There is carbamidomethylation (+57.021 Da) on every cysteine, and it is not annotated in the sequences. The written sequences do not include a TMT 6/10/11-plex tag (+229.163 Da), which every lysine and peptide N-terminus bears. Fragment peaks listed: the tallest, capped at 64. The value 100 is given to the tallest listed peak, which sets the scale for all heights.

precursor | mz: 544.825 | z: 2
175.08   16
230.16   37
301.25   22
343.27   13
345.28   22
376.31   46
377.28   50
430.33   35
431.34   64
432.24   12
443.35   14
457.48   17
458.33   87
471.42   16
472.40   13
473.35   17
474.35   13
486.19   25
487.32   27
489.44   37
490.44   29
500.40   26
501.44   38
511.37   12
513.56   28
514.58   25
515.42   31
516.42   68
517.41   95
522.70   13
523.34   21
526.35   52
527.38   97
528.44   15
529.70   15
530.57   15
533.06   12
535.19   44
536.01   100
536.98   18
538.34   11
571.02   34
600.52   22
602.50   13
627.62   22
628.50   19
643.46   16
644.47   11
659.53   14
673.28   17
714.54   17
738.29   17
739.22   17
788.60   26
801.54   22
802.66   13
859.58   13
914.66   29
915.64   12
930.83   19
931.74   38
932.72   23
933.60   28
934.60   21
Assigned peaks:
175.08 → y1
489.44 → y4
602.50 → y5
788.60 → y6
301.25 → b1
487.32 → b2
600.52 → b3
714.54 → b4
801.54 → b5
914.66 → b6
471.42 → y4-H2O
536.01 → prec-H2O++
802.66 → b5 13C
915.64 → b6 13C
Best hit: AWLNSLR
Conf.: fairly confident
Runners-up: none
Modifications: only the fixed ones; Monoisotopic mass: 1087.6341 Da; Explained intensity: 21%; Bonds covered: 6 of 6; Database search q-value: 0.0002; Precursor neutral mass: 1087.635 Da; Residues the ladder does not order: none

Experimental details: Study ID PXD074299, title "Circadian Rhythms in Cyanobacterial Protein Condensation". Organism(s): Synechococcus elongatus PCC 7942 = FACHB-805. Conditions of this sample: strain: PCC 7942; time: dusk; extract: insoluble pellet fraction. The proteins had been digested by trypsin. Mass spectrometer Orbitrap Fusion Lumos, fragmentation CID. The fragment scans are low resolution (about ±0.5 m/z).